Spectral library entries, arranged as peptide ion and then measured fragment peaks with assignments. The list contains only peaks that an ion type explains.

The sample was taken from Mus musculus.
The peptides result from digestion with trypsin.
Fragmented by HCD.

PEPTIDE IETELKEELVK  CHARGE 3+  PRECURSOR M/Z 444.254
mass=72.081, height=12 immonium V
mass=84.045, height=8 immonium E-H2O
mass=84.081, height=17 immonium K-NH3
mass=86.097, height=100 immonium L/I
mass=102.055, height=10 immonium E
mass=129.102, height=27 y1-H2O
mass=130.086, height=16 y1-NH3
mass=147.113, height=35 y1
mass=215.139, height=13 a2
mass=243.134, height=6 b2
mass=246.181, height=5 y2
mass=544.813, height=7 y9++
mass=600.329, height=5 y5-NH3
mass=609.335, height=4 y10++
mass=617.348, height=4 y5
Conf.: firm

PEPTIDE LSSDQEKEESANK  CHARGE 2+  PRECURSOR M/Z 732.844
mass=147.113, height=25 y1
mass=173.128, height=26 a2
mass=201.124, height=27 b2
mass=244.129, height=16 y2-NH3
mass=261.156, height=56 y2
mass=332.193, height=15 y3
mass=403.182, height=16 b4
mass=419.225, height=45 y4
mass=523.245, height=17 y9-NH3++
mass=531.756, height=17 y9++
mass=548.269, height=22 y5
mass=589.271, height=23 y10++
mass=624.270, height=15 y11-NH3++
mass=632.785, height=97 y11++
mass=660.284, height=21 b6
mass=667.794, height=16 y12-NH3++
mass=676.302, height=100 y12++
mass=723.838, height=46 p-H2O++
mass=724.335, height=49 p-NH3++
mass=805.403, height=38 y7
mass=917.421, height=18 b8
mass=934.452, height=33 y8
mass=1045.478, height=18 y9-NH3
mass=1046.463, height=24 b9
mass=1062.504, height=24 y9
mass=1177.536, height=16 y10
mass=1204.532, height=16 b11
mass=1264.561, height=34 y11
Conf.: firm

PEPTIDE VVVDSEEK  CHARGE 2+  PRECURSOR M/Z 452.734
mass=147.113, height=13 y1
mass=171.149, height=77 a2
mass=199.144, height=30 b2
mass=217.082, height=5 int. SE
mass=258.146, height=6 y2-H2O
mass=276.156, height=12 y2
mass=492.230, height=19 y4
mass=607.256, height=23 y5
mass=706.325, height=100 y6
mass=805.394, height=20 y7
Conf.: firm